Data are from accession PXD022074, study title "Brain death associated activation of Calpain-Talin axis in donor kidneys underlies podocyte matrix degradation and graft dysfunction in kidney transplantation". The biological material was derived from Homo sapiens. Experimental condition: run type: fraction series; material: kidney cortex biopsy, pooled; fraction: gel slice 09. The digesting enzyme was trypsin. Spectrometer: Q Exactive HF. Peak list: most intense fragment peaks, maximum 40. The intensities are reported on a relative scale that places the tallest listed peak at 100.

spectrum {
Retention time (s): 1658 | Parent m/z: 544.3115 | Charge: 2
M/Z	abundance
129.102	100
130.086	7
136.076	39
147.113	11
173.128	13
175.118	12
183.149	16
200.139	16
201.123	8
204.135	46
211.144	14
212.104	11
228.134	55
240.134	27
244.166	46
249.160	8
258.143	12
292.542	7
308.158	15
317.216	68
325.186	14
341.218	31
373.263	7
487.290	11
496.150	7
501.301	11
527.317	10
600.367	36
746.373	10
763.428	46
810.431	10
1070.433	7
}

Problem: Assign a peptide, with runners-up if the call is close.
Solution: NPLYVEKPK
Confidence: almost certain, 99%

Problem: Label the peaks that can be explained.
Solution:
y1-H2O: 129.102
y1-NH3: 130.086
immonium Y: 136.076
y1: 147.113
b2: 212.104
y2: 244.166
b3-NH3: 308.158
b3: 325.186
y8 2+: 487.290
y4: 501.301
y5: 600.367
y6: 763.428

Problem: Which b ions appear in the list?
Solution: b2 and b3.

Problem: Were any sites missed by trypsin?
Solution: There are none.